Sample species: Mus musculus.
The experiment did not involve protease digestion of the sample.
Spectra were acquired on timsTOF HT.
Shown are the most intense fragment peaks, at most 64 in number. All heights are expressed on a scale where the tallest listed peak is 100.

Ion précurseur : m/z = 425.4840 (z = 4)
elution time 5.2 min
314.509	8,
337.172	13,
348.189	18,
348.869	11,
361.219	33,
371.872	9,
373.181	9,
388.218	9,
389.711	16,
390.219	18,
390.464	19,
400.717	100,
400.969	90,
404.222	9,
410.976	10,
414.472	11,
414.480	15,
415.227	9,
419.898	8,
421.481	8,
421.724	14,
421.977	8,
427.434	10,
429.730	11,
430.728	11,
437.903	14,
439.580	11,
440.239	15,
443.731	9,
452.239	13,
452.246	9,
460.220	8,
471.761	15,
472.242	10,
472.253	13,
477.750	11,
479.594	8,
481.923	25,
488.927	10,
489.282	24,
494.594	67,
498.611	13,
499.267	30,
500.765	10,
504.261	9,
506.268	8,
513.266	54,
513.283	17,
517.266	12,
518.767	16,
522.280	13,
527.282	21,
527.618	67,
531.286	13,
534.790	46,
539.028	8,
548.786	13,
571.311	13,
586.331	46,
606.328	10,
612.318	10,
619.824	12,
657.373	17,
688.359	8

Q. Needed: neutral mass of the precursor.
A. The calculation (m/z − 1.00728) × 4 returns 1697.907 Da.

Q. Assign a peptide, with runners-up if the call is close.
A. {"TSRGRAQERAPQSRV": "99%"}

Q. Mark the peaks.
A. 513.266 b9-NH3 2+; 586.331 y5; 361.219 y3; 489.282 y4; 527.282 y9-NH3 2+; 348.189 b9 3+; 657.373 y6; 471.761 y8 2+; 472.253 y4-NH3; 571.311 y10 2+; 548.786 b10-NH3 2+; 612.318 b6-NH3; 452.246 y12 3+; 443.731 b8 2+; 371.872 b10 3+; 404.222 b11 3+